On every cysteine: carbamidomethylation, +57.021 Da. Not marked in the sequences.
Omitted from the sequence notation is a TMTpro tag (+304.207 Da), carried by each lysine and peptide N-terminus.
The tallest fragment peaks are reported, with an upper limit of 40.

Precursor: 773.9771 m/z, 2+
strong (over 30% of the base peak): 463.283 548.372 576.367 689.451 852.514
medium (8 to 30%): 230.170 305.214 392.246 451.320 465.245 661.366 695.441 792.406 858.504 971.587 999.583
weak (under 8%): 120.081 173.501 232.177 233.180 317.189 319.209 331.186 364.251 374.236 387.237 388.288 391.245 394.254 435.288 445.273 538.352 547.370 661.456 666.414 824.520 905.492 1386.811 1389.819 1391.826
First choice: SAILYFPK (confidence 99%)
Calculated mass: 1545.9416 Da
Precursor mass error: -1.3 ppm
Protein's organism: Rattus norvegicus
Stretches of unproven order: none
Assignments: 548.372: y2, 576.367: b3, 689.451: b4, 852.514: b5, 463.283: b2, 695.441: y3, 451.320: y1, 392.246: b1, 999.583: b6, 305.214: cleaved tag, 971.587: y5, 858.504: y4, 824.520: a5, 435.288: a2, 364.251: a1, 661.456: a4, 445.273: b2-H2O, 120.081: Imm-F

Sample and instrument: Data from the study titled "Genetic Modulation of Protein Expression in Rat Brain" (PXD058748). This one is from Rattus norvegicus. Digestion protease: trypsin. Fragmentation: HCD; instrument: Orbitrap Fusion.